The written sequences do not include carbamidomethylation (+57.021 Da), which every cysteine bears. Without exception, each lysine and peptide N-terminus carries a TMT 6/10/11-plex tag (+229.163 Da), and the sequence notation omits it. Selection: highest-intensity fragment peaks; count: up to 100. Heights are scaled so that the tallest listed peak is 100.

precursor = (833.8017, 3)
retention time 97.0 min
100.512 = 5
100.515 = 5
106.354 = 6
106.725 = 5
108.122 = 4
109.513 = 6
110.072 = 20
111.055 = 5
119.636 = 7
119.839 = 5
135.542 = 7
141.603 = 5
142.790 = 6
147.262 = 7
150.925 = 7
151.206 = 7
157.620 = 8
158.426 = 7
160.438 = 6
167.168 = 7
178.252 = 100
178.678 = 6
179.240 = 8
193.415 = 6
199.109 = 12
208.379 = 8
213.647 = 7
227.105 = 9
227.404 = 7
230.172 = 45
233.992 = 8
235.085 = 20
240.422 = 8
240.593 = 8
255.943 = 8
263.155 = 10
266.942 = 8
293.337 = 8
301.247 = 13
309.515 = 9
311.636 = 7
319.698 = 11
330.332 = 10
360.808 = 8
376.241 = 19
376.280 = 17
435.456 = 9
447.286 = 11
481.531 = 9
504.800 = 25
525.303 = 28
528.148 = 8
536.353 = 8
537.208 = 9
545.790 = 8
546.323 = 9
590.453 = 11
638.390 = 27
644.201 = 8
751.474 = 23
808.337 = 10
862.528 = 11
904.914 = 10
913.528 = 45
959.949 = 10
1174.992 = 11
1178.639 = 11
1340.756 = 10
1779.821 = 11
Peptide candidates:
1) GTHLIWATGGSLVPEEVM[Oxidation]K	90%
Elemental formula: C107[13C]8H185N25[15N]2O32S | Calculated monoisotopic mass: 2498.3609 Da | Intensity explained: 33% | Bond coverage: 5 of 18 | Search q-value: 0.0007 | Protein's organism: Desulfitobacterium hafniense | Precursor neutral mass: 2498.383 Da | Residues whose order the peaks leave open: G1-H3, W6-A7, T8-M18
Peak labels: {"376.28": "y1", "525.30": "b3", "263.16": "b3²⁺", "638.39": "b4", "319.70": "b4²⁺", "751.47": "b5", "376.24": "b5²⁺", "504.80": "b7²⁺", "913.53": "y6-CH4SO", "546.32": "b8-H2O²⁺", "110.07": "immonium H", "230.17": "intact tag"}

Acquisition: The analysed material came from Desulfitobacterium hafniense DCB-2. Sample details: strain: DCB-2; material: cells; extract: OFF-Gel peptide fraction; fraction: 05. The digesting enzyme was trypsin. Mass spectrometer: Orbitrap Fusion Lumos. Fragmentation method: HCD.